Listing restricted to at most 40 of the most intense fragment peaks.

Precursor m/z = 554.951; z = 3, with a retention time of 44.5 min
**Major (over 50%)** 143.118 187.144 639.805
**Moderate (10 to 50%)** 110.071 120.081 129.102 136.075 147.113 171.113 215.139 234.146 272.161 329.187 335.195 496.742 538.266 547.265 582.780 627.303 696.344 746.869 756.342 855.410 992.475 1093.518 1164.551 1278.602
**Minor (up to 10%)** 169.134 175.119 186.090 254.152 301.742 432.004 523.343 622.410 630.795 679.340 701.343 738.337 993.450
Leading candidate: GITINATHVEYETSK
Certainty: almost certain
Mods: none; Monoisotopic mass: 1661.8261 Da; Intensity explained: 89%; Bonds covered: 12 of 14; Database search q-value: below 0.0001; Source protein: Elongation factor Tu (TGME49_262380, A0A125YJ84); Residues: 213-227; Order not fixed by the main ion series: G1-I2, Y11-E12
Peak identities: 110.071 (Imm-H), 129.102 (y1-H2O), 136.075 (Imm-Y), 143.118 (a2), 147.113 (y1), 171.113 (b2), 186.090 (internal NA), 187.144 (internal IT-CO), 215.139 (internal IT), 234.146 (y2), 254.152 (b3-H2O), 272.161 (b3), 335.195 (y3), 496.742 (y8²⁺), 538.266 (y9-H2O²⁺), 547.265 (y9²⁺), 582.780 (y10²⁺), 627.303 (y5), 630.795 (y11-H2O²⁺), 639.805 (y11²⁺), 696.344 (y12²⁺), 738.337 (y6-H2O), 746.869 (y13²⁺), 756.342 (y6), 855.410 (y7), 992.475 (y8), 1093.518 (y9), 1164.551 (y10), 1278.602 (y11)

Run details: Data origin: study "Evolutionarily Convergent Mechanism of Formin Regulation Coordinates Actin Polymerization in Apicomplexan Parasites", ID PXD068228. Source organism: Toxoplasma gondii ME49. Conditions of this sample: strain: ME49; extract: in-gel tryptic digest. Digestion: trypsin. Instrument = Orbitrap Eclipse.